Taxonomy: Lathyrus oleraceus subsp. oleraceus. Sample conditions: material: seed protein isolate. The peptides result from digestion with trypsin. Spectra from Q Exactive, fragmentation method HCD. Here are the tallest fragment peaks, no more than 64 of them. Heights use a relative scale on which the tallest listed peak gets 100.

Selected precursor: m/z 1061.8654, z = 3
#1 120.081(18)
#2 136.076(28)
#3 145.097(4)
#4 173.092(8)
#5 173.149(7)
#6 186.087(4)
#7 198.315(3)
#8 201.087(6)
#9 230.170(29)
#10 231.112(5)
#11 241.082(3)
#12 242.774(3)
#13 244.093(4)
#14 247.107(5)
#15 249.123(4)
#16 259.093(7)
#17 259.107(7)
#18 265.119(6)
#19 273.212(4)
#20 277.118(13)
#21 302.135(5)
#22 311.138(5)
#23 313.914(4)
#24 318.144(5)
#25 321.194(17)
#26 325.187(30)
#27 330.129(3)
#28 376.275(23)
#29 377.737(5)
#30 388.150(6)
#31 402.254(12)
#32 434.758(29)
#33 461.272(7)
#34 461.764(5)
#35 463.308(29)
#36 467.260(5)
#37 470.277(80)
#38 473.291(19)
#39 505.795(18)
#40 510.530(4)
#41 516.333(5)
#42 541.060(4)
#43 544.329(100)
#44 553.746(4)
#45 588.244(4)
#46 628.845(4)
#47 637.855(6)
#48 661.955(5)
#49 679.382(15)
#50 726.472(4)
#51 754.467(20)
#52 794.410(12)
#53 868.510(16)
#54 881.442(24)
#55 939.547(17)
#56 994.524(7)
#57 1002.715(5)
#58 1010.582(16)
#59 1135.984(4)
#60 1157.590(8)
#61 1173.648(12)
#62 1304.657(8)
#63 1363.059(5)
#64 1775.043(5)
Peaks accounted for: 376.275 y1 +K[TMT6plex], 463.308 y2 +S, 679.382 y4 +SE, 794.410 y5 +D, 881.442 y6 +S, 994.524 y7 +L, 1157.590 y8 +Y, 1304.657 y9 +F, 402.254 b2 +[TMT6plex]-AT, 473.291 b3 +A, 544.329 b4 +A, 754.467 b6 +PL, 868.510 b7 +N, 939.547 b8 +A, 1010.582 b9 +A, 1173.648 b10 +Y, 273.212 a1, 516.333 a4, 726.472 a6, 145.097 int. TA-CO, 173.092 int. TA, 186.087 int. NA, 201.087 int. AE, 241.082 int. EE-H2O, 247.107 int. YT-H2O, 249.123 int. EF-CO, 259.093 int. EE, 259.107 int. EF-H2O, 265.119 int. YT, 277.118 int. EF, 302.135 int. TAE, 311.138 int. FY, 325.187 int. PLN, 330.129 int. AEE, 467.260 int. PLNAA, 120.081 imm F, 136.076 imm Y, 230.170 cleaved tag
Call: [TMT6plex]-ATAAPLNAAYTAEEFEFYLSDSESK[TMT6plex], probability 0.99
Precursor error: +1.3 ppm; Share of listed intensity explained: 69%; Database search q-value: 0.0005; Protein match: Oxalate--CoA ligase (KIW84_012863, A0A9D5GWX9); Location: 81-105; Protein's organism: Pisum sativum; Precursor neutral mass: 3182.574 Da